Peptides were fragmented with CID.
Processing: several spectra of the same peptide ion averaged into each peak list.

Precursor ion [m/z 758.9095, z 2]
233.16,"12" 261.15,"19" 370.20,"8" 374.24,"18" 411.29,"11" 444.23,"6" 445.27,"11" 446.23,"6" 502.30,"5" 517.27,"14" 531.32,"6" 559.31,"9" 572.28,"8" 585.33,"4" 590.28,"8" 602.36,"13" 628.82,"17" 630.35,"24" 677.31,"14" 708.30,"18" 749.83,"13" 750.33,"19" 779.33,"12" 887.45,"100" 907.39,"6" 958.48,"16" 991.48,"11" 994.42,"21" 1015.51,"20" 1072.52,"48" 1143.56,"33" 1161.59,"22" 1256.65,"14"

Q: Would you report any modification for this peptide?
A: No, none to report.

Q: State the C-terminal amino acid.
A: Arginine (R)

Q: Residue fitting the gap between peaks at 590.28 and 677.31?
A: Gap: 87.03 | Match: serine (S) | Residue mass: 87.03

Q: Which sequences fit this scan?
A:
1. FILAGGAPLSGETQR: 99%

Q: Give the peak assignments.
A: {"y8": 887.45, "y11": 1072.52, "y12": 1143.56, "b7": 630.35, "y10": 1015.51, "b2": 261.15, "b3": 374.24, "y13++": 628.82, "y9": 958.48, "y6": 677.31, "y13": 1256.65, "a7": 602.36, "a2": 233.16, "b4": 445.27, "b6": 559.31, "y5": 590.28, "y12++": 572.28, "y8++": 444.23, "a6": 531.32, "b5": 502.30}